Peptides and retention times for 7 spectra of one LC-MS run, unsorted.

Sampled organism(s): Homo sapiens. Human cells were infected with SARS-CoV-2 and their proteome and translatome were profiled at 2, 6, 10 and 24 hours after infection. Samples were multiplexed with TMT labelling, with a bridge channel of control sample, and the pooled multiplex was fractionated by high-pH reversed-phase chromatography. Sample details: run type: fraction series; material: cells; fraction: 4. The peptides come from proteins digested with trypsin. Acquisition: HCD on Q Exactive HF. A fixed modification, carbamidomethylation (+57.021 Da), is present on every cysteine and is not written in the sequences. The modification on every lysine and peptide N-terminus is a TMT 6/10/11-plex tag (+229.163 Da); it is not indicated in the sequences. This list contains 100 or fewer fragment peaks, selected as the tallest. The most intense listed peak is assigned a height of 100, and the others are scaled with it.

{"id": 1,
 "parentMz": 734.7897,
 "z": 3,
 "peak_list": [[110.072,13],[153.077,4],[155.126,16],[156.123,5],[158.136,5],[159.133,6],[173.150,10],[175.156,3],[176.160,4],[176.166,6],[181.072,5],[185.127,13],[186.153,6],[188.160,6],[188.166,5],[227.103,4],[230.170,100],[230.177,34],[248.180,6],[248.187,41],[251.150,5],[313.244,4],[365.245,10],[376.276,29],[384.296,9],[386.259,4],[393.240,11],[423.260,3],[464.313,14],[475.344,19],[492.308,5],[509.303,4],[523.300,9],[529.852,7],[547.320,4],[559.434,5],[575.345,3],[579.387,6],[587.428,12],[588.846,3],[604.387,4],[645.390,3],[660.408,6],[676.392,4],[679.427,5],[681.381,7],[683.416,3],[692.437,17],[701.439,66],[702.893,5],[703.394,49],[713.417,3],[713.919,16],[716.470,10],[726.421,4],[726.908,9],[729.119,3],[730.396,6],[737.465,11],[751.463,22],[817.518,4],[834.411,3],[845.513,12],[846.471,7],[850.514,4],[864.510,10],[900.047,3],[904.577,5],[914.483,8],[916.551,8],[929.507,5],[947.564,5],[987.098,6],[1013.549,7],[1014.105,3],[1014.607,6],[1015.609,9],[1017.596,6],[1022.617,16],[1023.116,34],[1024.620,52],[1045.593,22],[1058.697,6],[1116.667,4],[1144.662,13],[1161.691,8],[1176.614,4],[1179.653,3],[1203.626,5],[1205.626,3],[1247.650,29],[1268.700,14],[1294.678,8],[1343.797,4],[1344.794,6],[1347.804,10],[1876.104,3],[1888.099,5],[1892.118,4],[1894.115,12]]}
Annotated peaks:
376.276,y1 +K
475.344,y2 +V
604.387,y3 +E
701.439,y4 +P
1058.697,y5 +K
529.852,y5^2+
579.387,y6^2+ +V
679.427,y8^2+ +AE
587.428,b1 +K
716.470,b2 +E
845.513,b3 +E
423.260,b3^2+
916.551,b4 +A
1045.593,b5 +E
523.300,b5^2+
1144.662,b6 +V
751.463,b7^2+ +K
864.510,b9^2+ +PE
559.434,a1
817.518,a3
1017.596,a5
1116.667,a6
729.119,precursor-NH3^3+
230.170,cleaved tag
Match: KEEAEVKPEVK
Est. probability: 99%
Elution time: 38.7 minutes

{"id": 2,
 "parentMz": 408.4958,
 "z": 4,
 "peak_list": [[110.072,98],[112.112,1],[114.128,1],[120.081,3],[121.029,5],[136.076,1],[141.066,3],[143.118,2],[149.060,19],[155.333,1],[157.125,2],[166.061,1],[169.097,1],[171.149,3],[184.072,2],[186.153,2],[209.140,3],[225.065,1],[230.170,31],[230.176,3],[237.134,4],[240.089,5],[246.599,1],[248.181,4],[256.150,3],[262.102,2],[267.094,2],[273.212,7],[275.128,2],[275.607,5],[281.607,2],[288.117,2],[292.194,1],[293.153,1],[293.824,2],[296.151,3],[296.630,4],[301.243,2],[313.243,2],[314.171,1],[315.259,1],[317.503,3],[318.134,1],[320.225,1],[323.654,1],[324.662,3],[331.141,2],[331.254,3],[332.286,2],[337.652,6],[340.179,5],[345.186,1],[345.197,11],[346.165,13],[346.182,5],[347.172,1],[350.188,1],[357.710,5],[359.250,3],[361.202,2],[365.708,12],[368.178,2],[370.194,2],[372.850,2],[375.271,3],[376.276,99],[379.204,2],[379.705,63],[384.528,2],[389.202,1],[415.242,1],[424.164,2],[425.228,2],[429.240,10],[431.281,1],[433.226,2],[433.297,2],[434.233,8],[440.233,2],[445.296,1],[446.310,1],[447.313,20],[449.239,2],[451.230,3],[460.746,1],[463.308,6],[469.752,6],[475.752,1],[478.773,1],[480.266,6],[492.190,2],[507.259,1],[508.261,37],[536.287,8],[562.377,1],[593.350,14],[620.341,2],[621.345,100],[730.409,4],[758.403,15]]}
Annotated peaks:
376.276,y1 +K
447.313,y2 +A
345.197,b1 +D
508.261,b2 +Y
621.345,b3 +I
758.403,b4 +H
379.705,b4^2+
429.240,b5^2+ +V
478.773,b6^2+ +V
536.287,b7^2+ +D
359.250,y1-NH3
480.266,a2
593.350,a3
730.409,a4
209.140,HV-CO internal
237.134,HV internal
314.171,VVD internal
451.230,HVVD internal
110.072,immonium H
136.076,immonium Y
230.170,cleaved tag
Match: DYIHVVDLAK
Est. probability: 99%
Elution time: 82.0 minutes

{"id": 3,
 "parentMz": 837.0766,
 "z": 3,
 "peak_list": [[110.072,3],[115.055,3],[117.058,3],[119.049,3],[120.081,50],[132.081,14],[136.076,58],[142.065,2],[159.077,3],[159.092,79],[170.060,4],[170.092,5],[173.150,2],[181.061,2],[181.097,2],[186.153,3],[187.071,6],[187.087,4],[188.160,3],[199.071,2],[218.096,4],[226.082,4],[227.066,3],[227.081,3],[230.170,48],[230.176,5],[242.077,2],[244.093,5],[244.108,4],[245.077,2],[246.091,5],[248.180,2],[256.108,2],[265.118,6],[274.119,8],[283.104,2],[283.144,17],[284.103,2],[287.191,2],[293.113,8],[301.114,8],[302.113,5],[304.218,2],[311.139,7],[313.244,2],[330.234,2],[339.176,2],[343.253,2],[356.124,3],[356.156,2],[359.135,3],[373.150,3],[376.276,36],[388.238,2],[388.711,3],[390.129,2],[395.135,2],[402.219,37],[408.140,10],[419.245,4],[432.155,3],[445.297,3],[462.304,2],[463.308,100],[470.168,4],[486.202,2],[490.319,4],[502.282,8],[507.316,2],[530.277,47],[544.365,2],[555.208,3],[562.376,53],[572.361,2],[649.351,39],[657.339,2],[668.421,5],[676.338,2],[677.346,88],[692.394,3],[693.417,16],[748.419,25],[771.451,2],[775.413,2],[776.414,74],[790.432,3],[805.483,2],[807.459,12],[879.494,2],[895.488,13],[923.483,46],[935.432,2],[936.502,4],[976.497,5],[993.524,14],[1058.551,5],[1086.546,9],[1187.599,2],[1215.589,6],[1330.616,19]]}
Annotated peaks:
376.276,y1 +K
463.308,y2 +S
562.376,y3 +V
693.417,y4 +M
807.459,y5 +N
936.502,y6 +E
993.524,y7 +G
287.191,b1 +G
402.219,b2 +D
530.277,b3 +Q
677.346,b4 +F
776.414,b5 +V
923.483,b6 +F
1086.546,b7 +Y
1215.589,b8 +E
1330.616,b9 +D
445.297,y2-H2O
544.365,y3-H2O
790.432,y5-NH3
976.497,y7-NH3
502.282,a3
649.351,a4
748.419,a5
895.488,a6
1058.551,a7
1187.599,a8
159.077,GE-CO internal
187.071,GE internal
218.096,NM-CO internal
227.066,ED-H2O internal
244.093,DQ internal
244.108,WG internal
245.077,ED internal
246.091,NM internal
265.118,YE-CO internal
274.119,DW-CO internal
283.104,GEN-H2O internal
283.144,FY-CO internal
293.113,YE internal
301.114,GEN internal
302.113,DW internal
311.139,FY internal
359.135,DWG internal
373.150,WGE internal
390.129,YED-H2O internal
408.140,YED internal
432.155,GENM internal
555.208,FYED internal
120.081,immonium F
136.076,immonium Y
159.092,immonium W
230.170,cleaved tag
Match: GDQFVFYEDWGENMVSK
Est. probability: 99%
Elution time: 126.0 minutes

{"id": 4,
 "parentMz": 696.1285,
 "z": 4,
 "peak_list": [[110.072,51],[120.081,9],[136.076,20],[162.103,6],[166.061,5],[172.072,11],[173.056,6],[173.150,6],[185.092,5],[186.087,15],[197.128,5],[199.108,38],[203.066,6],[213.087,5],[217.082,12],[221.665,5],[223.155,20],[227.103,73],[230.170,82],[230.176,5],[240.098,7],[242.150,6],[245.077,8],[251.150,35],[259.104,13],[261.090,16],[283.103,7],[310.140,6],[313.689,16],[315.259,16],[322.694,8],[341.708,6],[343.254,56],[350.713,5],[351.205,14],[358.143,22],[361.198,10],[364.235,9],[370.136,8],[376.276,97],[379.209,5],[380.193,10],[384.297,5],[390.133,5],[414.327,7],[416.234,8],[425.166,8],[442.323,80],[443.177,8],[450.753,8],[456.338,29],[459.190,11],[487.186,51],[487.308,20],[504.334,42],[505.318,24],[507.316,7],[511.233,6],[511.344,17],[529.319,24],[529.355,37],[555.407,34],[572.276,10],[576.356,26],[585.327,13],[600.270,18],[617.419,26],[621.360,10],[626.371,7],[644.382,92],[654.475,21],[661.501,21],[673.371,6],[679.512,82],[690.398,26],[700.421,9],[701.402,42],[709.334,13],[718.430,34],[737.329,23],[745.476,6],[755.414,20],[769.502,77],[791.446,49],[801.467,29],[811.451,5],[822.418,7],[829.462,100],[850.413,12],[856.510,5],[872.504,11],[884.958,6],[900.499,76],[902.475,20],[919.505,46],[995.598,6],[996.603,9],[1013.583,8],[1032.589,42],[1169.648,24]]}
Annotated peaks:
376.276,y1 +K
505.318,y2 +E
576.356,y3 +A
690.398,y4 +N
791.446,y5 +T
919.505,y6 +Q
1032.589,y7 +L
1169.648,y8 +H
585.327,y8^2+
884.958,y13^2+
343.254,b1 +L
442.323,b2 +V
529.355,b3 +S
644.382,b4 +D
701.402,b5 +G
829.462,b6 +Q
900.499,b7 +A
1013.583,b8 +L
487.308,y2-H2O
673.371,y4-NH3
902.475,y6-NH3
511.344,b3-H2O
626.371,b4-H2O
811.451,b6-H2O
315.259,a1
414.327,a2
801.467,a6
872.504,a7
173.056,DG internal
186.087,GQ internal
199.108,PE-CO internal
203.066,SD internal
223.155,IH-CO internal
227.103,PE internal
242.150,LQ internal
251.150,IH internal
261.090,EM internal
358.143,PEM internal
364.235,IHL internal
379.209,HLQ internal
380.193,EIH internal
390.133,EME internal
487.186,PEME internal
511.233,MEIH internal
600.270,PEMEI internal
737.329,PEMEIH internal
110.072,immonium H
230.170,cleaved tag
Match: LVSDGQALPEMEIHLQTNAEK
Est. probability: 99%
Probable second peptide in the scan: LLVVDPETDEQLQK [z=3] - b2 456.338, y2 504.334, b3 555.407, y3 617.419, b4 654.475, y4 745.476, b5 769.502, b7 995.598
Elution time: 100.7 minutes

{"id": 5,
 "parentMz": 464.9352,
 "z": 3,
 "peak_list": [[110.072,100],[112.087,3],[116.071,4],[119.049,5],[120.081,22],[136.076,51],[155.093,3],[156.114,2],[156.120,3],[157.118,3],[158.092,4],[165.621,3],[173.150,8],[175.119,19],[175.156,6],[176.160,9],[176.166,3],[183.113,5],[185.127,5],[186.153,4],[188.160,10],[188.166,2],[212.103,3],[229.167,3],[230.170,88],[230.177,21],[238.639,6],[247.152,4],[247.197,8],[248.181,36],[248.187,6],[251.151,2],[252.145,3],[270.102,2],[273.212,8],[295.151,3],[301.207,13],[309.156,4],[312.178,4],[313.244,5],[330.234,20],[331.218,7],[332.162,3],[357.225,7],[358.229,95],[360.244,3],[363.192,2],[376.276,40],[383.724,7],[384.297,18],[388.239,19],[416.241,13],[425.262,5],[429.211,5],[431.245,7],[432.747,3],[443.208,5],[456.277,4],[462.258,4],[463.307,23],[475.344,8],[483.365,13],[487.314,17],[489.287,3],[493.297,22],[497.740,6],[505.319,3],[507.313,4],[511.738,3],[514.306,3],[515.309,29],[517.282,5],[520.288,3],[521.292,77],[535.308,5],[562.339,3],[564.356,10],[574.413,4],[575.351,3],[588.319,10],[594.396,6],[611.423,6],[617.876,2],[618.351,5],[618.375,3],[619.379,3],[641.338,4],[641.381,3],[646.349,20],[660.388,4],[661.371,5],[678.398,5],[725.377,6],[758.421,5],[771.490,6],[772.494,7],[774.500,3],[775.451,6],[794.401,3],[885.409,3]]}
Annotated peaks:
376.276,y1 +K
463.307,y2 +S
564.356,y3 +T
678.398,y4 +N
775.451,y5 +P
358.229,b1 +Q
521.292,b2 +Y
618.351,b3 +P
660.388,y4-H2O
661.371,y4-NH3
758.421,y5-NH3
330.234,a1
493.297,a2
309.156,PPN internal
136.076,immonium Y
230.170,cleaved tag
Match: QYPPNTSK
Est. probability: 99%
Elution time: 24.4 minutes

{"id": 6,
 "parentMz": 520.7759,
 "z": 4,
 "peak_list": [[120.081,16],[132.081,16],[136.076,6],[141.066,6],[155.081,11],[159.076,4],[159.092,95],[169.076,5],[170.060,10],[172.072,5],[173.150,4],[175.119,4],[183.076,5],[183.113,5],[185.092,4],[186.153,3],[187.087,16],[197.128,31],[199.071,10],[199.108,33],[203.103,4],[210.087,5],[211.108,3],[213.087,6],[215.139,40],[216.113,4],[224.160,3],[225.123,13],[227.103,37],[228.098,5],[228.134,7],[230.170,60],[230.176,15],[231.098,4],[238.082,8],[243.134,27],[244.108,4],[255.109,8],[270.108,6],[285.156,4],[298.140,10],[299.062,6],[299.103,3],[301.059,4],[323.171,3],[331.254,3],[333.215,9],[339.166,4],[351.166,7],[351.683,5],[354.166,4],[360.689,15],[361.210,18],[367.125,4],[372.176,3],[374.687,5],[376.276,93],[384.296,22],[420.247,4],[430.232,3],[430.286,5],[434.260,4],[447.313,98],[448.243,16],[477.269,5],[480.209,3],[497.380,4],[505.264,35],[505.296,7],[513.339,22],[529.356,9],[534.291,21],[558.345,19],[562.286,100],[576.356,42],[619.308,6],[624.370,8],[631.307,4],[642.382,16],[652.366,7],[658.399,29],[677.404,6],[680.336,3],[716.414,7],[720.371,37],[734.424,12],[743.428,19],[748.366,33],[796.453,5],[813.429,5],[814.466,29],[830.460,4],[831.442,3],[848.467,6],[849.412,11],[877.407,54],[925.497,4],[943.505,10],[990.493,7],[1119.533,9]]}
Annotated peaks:
376.276,y1 +K
447.313,y2 +A
224.160,y2^2+
576.356,y3 +E
677.404,y4 +T
734.424,y5 +G
848.467,y6 +N
361.210,b1 +M
448.243,b2 +S
505.264,b3 +G
562.286,b4 +G
748.366,b5 +W
877.407,b6 +E
990.493,b7 +L
1119.533,b8 +E
430.286,y2-NH3
558.345,y3-H2O
716.414,y5-H2O
830.460,y6-H2O
831.442,y6-NH3
430.232,b2-H2O
333.215,a1
420.247,a2
477.269,a3
534.291,a4
720.371,a5
849.412,a6
141.066,GT-H2O internal
159.076,GT internal
172.072,NG internal
203.103,TE-CO internal
213.087,TE-H2O internal
215.139,EL-CO internal
216.113,GW-CO internal
225.123,EL-H2O internal
228.134,LN internal
231.098,TE internal
243.134,EL internal
244.108,GW internal
285.156,LNG internal
354.166,ELE-H2O internal
372.176,ELE internal
159.092,immonium W
230.170,cleaved tag
Match: MSGGWELELNGTEAK
Est. probability: 99%
Elution time: 96.0 minutes

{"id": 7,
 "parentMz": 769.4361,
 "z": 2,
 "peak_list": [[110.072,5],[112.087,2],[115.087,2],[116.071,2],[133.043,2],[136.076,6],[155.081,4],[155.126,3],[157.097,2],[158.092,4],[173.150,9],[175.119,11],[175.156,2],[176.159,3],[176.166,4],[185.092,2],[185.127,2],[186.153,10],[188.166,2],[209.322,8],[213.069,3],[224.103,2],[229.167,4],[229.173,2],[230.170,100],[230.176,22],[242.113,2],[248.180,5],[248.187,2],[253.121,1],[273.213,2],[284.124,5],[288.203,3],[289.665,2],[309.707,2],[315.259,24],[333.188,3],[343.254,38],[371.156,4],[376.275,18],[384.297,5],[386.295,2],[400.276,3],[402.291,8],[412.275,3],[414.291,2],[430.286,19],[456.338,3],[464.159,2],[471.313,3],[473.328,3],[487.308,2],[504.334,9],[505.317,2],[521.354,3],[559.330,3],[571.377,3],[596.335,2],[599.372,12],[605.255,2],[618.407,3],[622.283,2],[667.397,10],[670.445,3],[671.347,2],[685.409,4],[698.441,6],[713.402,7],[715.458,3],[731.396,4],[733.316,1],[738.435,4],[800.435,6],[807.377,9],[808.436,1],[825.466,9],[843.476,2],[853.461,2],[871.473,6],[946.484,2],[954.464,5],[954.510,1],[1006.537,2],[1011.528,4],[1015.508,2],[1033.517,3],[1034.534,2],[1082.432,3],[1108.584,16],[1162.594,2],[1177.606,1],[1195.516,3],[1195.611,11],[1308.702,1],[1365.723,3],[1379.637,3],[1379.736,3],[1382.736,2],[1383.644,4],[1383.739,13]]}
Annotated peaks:
376.275,y1 +K
504.334,y2 +Q
667.397,y3 +Y
738.435,y4 +A
825.466,y5 +S
954.510,y6 +E
1011.528,y7 +G
1108.584,y8 +P
1195.611,y9 +S
343.254,b1 +L
430.286,b2 +S
713.402,b5 +PGE
800.435,b6 +S
871.473,b7 +A
1034.534,b8 +Y
1162.594,b9 +Q
487.308,y2-NH3
808.436,y5-NH3
1177.606,y9-H2O
412.275,b2-H2O
853.461,b7-H2O
315.259,a1
402.291,a2
685.409,a5
843.476,a7
1006.537,a8
224.103,SPG-H2O internal
242.113,SPG internal
284.124,PGE internal
371.156,SPGE internal
605.255,PGESAY internal
136.076,immonium Y
230.170,cleaved tag
Match: LSPGESAYQK
Est. probability: 99%
Elution time: 43.6 minutes